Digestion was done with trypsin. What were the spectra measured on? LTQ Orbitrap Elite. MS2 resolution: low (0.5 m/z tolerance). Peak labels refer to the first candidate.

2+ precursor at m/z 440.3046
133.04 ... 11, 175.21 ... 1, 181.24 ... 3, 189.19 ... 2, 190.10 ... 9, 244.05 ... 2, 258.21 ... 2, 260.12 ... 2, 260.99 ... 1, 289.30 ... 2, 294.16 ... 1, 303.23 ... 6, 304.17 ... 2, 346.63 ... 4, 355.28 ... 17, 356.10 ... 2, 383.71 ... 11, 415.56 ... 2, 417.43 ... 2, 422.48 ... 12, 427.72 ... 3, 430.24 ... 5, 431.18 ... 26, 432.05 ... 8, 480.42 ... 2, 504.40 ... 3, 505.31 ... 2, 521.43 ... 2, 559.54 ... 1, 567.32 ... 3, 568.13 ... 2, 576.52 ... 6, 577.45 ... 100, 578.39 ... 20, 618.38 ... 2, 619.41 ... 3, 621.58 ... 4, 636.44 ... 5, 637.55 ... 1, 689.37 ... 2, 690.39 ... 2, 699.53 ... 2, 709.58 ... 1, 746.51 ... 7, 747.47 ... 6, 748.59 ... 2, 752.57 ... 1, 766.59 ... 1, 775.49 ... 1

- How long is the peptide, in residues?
  It contains 8 residues.

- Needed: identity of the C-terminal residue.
  Arginine, R.

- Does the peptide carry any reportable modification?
  Yes. What should be reported: a SILAC label on K3 and a heavy SILAC label on R8.

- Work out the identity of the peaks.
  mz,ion
181.24,y1
303.23,b3
355.28,y6++
383.71,y7++
431.18,prec-H2O++
480.42,y4
577.45,y5
578.39,y5 13C
699.53,b7

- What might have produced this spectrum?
  1. LGK[+4.0251]PSLVR[+6.0201], probability 99%

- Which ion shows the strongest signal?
  The peak at m/z 577.45 belongs to y5, i.e. the last 5 residues (PSLVR), charge 1+.

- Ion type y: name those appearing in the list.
  y1, y4, y5, y6 and y7.

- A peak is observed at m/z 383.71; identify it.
  m/z 383.71 is labelled y7++, which refers to the last 7 residues (GKPSLVR), charge 2+.

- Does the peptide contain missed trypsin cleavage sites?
  Missed sites: 0.